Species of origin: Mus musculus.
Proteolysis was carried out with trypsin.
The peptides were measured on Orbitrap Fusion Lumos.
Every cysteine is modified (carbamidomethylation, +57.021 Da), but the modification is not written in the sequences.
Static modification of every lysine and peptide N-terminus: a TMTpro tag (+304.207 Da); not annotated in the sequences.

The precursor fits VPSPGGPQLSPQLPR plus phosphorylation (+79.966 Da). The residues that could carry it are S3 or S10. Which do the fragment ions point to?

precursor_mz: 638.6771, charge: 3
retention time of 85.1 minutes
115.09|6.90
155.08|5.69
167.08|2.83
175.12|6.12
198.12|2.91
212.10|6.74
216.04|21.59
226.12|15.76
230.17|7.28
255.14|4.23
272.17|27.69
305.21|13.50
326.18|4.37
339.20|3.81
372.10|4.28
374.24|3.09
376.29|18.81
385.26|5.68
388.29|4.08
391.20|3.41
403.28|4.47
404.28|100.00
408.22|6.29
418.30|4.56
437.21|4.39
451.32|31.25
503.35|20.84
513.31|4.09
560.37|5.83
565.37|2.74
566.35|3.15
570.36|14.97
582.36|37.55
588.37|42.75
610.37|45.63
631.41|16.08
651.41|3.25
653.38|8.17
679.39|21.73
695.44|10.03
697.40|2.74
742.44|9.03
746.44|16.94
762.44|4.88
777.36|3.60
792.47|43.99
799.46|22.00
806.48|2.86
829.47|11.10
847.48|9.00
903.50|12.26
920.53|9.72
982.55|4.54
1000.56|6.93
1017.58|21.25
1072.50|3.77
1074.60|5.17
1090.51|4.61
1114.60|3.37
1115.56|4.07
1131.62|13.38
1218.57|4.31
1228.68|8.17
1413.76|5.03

The position is S10, as in VPSPGGPQLS[+79.9663]PQLPR. S10 accounts for b3+ at 588.37, b5+ at 742.44 and b6+ at 799.46, which S3 cannot do.

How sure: 0.99
Ion assignments: y1+ +R (175.12), y2+ +P (272.17), y3+ +L (385.26), y4+ +Q (513.31), y5+ +P (610.37), y6+ +S[+79.9663] (777.36), y9+ +PQL (1115.56), b1+ +V (404.28), b3+ +PS (588.37), b5+ +PG (742.44), b6+ +G (799.46), y2-NH3+ (255.14), y6-H3PO4+ (679.39), y7-H3PO4+ (792.47), y7-NH3++ (437.21), y8-H3PO4+ (920.53), y9-H3PO4+ (1017.58), y10-H3PO4+ (1074.60), y11-H3PO4+ (1131.62), y12-H3PO4+ (1228.68), b3-H2O+ (570.36), a1+ (376.29), a3+ (560.37), internal PG (155.08), internal PQ-CO (198.12), internal PGG (212.10), internal PQ (226.12), internal PQL (339.20), cleaved tag (305.21)